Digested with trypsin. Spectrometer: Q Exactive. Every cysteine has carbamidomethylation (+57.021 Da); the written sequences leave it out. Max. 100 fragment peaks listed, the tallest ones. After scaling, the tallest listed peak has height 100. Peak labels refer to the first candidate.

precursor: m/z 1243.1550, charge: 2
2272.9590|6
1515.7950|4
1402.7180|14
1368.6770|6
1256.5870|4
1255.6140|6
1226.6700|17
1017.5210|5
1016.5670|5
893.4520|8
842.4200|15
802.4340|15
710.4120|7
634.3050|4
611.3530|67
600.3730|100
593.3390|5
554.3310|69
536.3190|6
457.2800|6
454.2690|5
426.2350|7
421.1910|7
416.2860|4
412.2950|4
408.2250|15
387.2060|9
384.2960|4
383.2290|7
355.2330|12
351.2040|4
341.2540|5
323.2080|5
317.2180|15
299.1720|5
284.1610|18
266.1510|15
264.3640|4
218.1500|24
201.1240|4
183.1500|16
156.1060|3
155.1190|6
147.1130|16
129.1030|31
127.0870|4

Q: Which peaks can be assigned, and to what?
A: y(1) 147.1130 | y(2) 218.1500 | y(3) 317.2180 | y(4) 416.2860 | y(6) 600.3730 | y(8) 802.4340 | y(10) 1016.5670 | y(14) 1402.7180 | b(3) 341.2540 | b(4) 412.2950 | b(8) 842.4200 | b(12) 1255.6140 | b(13) 1368.6770 | y(1)-H2O 129.1030 | y(2)-NH3 201.1240 | a(4) 384.2960 | internal PSV-H2O 266.1510 | internal PSV 284.1610 | internal QLG 299.1720 | internal PSVV 383.2290 | internal PSVVA 454.2690

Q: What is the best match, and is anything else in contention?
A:
#1 KIVAGEEDQLGDITTLSDPSVVAK (0.99)

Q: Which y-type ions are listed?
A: y1, y2, y3, y4, y6, y8, y10 and y14.

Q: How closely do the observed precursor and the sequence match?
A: Theoretical m/z = 1243.1552, thus error = -0.2 ppm.